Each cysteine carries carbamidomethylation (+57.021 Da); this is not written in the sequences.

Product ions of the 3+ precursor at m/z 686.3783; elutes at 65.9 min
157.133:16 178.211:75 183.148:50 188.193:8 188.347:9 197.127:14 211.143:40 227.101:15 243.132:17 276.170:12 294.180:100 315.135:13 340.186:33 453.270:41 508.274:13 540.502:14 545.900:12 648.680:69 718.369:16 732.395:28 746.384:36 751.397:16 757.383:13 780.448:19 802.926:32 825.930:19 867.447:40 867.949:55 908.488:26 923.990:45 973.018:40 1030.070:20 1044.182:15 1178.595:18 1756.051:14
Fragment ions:
183.15,a2
211.14,b2
243.13,int. LE
276.17,y2-H2O
294.18,y2
340.19,int. PLE
453.27,b4
508.27,y4
648.68,y17^3+
746.38,y13^2+
751.40,y6
780.45,b7
802.93,y14^2+
867.45,y15^2+
867.95,y15^2+ M+1
923.99,y16^2+
1178.60,y10
First choice: IPLELVDVADQLKDVDFK
Certainty: 99%
Formula: C94H153N21O30 | Theoretical neutral mass: 2056.1092 Da | Cleavages seen: 10 of 17 | Residues the ladder does not order: V6-D7, A9-L12, K13-D14, V15-D16, F17-K18

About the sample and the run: Digestion enzyme: trypsin. Instrument: Orbitrap Fusion Lumos, HCD.